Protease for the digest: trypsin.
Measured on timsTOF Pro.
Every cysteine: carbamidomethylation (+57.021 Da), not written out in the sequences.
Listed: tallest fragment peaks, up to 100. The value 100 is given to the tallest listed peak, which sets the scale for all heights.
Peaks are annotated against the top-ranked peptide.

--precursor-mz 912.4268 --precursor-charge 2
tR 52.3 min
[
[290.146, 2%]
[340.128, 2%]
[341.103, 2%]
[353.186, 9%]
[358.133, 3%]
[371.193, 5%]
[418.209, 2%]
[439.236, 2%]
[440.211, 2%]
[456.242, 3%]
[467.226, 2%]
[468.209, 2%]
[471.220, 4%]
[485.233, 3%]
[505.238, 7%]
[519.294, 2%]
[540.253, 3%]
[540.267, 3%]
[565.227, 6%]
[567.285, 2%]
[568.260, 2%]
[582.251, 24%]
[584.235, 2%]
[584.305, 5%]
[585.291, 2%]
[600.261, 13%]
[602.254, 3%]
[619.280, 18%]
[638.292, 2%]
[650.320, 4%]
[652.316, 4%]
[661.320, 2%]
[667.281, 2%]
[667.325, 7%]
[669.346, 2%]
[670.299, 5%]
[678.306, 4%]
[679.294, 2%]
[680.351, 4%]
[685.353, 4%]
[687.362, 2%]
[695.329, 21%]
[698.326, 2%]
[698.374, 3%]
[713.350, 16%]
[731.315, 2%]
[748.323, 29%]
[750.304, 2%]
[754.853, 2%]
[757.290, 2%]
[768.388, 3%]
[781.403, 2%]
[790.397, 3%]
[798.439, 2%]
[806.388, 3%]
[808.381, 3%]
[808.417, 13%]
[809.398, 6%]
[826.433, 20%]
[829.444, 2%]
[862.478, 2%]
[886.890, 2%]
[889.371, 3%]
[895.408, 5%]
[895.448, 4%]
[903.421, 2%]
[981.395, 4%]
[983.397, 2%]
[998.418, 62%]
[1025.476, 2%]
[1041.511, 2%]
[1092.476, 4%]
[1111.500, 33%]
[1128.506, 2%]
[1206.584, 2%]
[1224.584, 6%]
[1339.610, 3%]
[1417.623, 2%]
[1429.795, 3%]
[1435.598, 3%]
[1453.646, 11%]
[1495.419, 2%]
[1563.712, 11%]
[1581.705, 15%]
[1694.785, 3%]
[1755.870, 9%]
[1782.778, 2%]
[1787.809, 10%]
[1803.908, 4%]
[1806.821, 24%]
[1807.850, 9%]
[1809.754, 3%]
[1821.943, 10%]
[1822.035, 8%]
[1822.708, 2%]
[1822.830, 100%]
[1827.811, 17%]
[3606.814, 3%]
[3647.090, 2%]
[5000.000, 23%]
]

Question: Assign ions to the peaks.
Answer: 290.146 = y2+, 353.186 = b3-H2O+, 358.133 = internal QND, 371.193 = b3+, 418.209 = y3+, 456.242 = internal NDLL, 467.226 = b4-H2O+, 468.209 = b4-NH3+, 471.220 = internal LQND, 485.233 = b4+, 505.238 = y4+, 582.251 = b5-H2O+, 600.261 = b5+, 602.254 = y5-NH3+, 619.280 = y5+, 670.299 = y11++, 685.353 = a6+, 695.329 = b6-H2O+, 713.350 = b6+, 748.323 = y6+, 798.439 = a7+, 808.417 = b7-H2O+, 809.398 = b7-NH3+, 826.433 = b7+, 895.448 = b8-H2O+, 903.421 = precursor-H2O++, 981.395 = y8-NH3+, 998.418 = y8+, 1111.500 = y9+, 1206.584 = y10-H2O+, 1224.584 = y10+, 1339.610 = y11+, 1453.646 = y12+, 1563.712 = y13-H2O+, 1581.705 = y13+, 1694.785 = y14+

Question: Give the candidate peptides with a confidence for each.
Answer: ELQNDLLSYENSQDR, probability 99%

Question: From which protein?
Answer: Uncharacterized protein (EDS130_LOCUS6351, A0A813URH0, Adineta ricciae), residues 14 to 28 (shared; other genes: 2).

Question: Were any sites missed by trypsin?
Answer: Zero.

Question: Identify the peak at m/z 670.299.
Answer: The signal at m/z 670.299 corresponds to y11++, namely the last 11 residues (DLLSYENSQDR), charge 2+.

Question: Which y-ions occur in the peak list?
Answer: y2, y3, y4, y5, y6, y8, y9, y10, y11, y12, y13 and y14.